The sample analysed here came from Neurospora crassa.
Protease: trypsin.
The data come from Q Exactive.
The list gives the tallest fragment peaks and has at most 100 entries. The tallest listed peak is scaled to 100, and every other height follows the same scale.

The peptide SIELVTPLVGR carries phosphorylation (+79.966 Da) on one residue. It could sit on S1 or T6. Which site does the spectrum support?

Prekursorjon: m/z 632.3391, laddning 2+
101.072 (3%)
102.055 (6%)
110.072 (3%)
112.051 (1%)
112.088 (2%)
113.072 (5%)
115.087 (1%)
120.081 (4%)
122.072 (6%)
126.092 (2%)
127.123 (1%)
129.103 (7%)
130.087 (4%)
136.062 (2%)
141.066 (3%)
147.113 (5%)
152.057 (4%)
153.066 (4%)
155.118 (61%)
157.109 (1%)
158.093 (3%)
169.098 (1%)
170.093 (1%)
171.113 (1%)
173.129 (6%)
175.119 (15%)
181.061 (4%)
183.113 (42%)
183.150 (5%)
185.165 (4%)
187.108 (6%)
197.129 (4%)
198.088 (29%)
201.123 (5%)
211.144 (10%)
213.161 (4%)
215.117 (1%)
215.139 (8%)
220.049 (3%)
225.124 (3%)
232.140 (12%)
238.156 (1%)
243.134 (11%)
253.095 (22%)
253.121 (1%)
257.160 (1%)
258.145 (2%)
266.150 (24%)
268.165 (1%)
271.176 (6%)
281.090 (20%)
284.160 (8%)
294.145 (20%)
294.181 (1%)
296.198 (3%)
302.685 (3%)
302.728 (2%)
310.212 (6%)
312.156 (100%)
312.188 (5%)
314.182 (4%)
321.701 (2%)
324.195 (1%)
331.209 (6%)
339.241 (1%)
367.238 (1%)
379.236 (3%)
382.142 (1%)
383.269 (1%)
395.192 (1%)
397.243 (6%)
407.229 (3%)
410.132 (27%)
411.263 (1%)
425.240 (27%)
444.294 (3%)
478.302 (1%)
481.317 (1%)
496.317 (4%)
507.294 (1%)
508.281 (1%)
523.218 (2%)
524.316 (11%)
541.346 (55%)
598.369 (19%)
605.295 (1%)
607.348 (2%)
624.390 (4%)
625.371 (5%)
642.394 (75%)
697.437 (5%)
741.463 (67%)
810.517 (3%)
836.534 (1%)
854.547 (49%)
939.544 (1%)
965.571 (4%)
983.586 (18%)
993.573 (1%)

Answer: S1 (S[+79.9663]IELVTPLVGR). Localization to S1 is in line with y6 at 642.394, y7 at 741.463 and y8 at 854.547; localization to T6 is not.

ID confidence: 99%
Identified fragments: b3-H3PO4 312.156, y6 642.394, y7 741.463, y5 541.346, y8 854.547, b2-H3PO4 183.113, b3 410.132, b4-H3PO4 425.240, a2 253.095, b2 281.090, y9 983.586, y1 175.119, y2 232.140, int IE 243.134, int PL 211.144, int IE-CO 215.139, immonium E 102.055, int VT-CO 173.129, y5²⁺ 271.176, y3 331.209, int PLV 310.212, int VT 201.123, int PL-CO 183.150, y6-NH3 625.371, int LV-CO 185.165, y9-H2O 965.571, int LV 213.161, y3-NH3 314.182, y1-NH3 158.093, int IE-H2O 225.124, y4 444.294, immonium R-NH3 112.088, y6²⁺ 321.701, b4 523.218, int LVTP 411.263, y1-H2O 157.109, y2-NH3 215.117, y8-H2O 836.534, a3 382.142